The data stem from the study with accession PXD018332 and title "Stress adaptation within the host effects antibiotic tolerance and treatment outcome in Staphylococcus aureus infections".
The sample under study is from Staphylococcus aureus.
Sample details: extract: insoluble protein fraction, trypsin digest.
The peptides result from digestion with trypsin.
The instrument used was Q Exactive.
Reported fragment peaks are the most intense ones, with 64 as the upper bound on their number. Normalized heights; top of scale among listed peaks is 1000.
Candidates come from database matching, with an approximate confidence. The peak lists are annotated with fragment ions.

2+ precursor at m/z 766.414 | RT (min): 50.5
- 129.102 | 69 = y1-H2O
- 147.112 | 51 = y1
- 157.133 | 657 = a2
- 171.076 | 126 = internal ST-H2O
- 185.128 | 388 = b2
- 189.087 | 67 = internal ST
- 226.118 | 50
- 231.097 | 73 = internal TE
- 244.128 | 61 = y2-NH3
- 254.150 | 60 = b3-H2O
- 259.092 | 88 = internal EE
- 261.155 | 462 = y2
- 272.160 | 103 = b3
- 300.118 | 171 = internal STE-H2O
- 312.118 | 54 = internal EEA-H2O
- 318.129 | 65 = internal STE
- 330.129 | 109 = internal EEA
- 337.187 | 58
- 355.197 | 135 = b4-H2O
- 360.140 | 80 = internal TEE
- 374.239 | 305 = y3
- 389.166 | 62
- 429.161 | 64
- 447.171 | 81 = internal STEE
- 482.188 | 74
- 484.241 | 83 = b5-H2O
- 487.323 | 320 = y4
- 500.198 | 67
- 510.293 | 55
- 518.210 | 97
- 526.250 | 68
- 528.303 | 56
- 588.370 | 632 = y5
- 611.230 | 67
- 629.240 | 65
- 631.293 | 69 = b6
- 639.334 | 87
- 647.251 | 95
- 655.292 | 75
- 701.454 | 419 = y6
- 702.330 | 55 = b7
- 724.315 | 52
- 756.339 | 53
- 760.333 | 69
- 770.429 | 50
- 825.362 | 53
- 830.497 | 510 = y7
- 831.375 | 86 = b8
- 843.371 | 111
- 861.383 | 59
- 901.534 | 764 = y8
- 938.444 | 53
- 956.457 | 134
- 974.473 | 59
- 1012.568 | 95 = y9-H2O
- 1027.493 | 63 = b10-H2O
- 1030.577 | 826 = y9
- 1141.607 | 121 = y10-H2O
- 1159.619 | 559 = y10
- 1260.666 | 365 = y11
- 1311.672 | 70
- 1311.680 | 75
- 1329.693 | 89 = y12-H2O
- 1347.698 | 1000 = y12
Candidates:
1. AISTEEAEITLINK (near certain, 99%)
Bond coverage: 12 of 13
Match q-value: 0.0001
From protein: Type II NADH:quinone oxidoreductase (SAV0941, Q99VE0)
Residues: 27-40
Organism: Staphylococcus aureus
Precursor neutral mass: 1530.813 Da
Order taken from the database: A1-I2